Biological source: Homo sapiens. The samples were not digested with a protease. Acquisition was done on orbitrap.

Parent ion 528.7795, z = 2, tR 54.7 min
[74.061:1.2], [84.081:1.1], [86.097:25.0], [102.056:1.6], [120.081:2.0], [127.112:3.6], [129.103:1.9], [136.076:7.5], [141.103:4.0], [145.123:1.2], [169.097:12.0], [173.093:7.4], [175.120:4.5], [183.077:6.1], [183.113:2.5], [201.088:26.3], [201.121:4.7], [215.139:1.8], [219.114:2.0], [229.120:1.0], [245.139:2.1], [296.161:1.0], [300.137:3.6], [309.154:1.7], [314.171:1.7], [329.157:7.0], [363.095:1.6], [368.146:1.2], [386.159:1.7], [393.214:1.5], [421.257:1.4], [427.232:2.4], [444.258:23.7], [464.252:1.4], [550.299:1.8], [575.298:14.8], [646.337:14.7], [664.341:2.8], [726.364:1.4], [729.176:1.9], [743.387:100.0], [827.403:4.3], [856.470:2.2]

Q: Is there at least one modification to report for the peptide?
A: No, there is none to report.

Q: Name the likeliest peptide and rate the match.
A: EALPAMPTAR
Probability correct: 0.99
Alternative assignments: -

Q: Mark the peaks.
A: 74.061 [imm T]; 86.097 [imm L/I]; 102.056 [a1]; 141.103 [int(PA-CO)]; 169.097 [int(PA)]; 173.093 [a2]; 175.120 [y1]; 183.077 [b2-H2O]; 201.088 [b2]; 296.161 [b3-H2O]; 300.137 [int(PAM)]; 314.171 [b3]; 393.214 [b4-H2O]; 427.232 [y4-NH3]; 444.258 [y4]; 575.298 [y5]; 646.337 [y6]; 726.364 [y7-NH3]; 743.387 [y7]; 856.470 [y8]

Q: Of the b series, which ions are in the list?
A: b2 and b3.

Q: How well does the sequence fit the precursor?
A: With a calculated m/z of 528.7790, the error comes to +1.0 ppm.